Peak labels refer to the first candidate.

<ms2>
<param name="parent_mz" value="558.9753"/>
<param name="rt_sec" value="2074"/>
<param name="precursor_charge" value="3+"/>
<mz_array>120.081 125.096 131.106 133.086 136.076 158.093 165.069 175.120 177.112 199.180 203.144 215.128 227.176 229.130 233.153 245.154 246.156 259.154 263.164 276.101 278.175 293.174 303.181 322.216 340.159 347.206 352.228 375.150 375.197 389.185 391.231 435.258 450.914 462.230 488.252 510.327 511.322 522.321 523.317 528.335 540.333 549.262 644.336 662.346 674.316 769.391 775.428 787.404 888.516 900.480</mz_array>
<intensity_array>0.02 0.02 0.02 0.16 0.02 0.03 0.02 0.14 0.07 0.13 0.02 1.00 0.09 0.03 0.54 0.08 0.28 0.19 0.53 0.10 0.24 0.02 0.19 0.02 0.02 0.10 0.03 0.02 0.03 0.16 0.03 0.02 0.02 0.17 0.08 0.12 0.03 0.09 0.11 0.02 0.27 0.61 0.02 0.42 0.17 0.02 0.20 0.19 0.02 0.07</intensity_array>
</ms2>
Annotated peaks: 158.093: y(1)-NH3, 175.120: y(1), 229.130: y(2)-NH3, 246.156: y(2), 276.101: b(2), 375.150: SSEA internal, 375.197: y(3), 389.185: b(3), 462.230: y(4), 488.252: b(4), 549.262: y(5), 644.336: y(6)-H2O, 662.346: y(6), 674.316: b(6), 769.391: b(7)-H2O, 775.428: y(7), 787.404: b(7), 888.516: y(8), 900.480: b(8)
Proposed peptide: M(ox)QLVADLLLLSSEAR
Match confidence: 99%
Mods: oxidation on M1
Elemental formula: C72H127N19O24S
Explained intensity: 39%
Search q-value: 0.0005
Organism: Homo sapiens

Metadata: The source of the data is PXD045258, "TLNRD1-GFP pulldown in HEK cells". Sample: Homo sapiens. The sample: strain: HEK293T; material: cell lysate; genotype: transient expression of GFP-TLNRD1; treatment: GFP-TLNRD1 bait; medium: DMEM with 10% fetal bovine serum; extract: GFP-Trap pulldown. Enzyme used for proteolysis: trypsin. The measurements used Orbitrap Fusion Lumos as the mass spectrometer and HCD for fragmentation.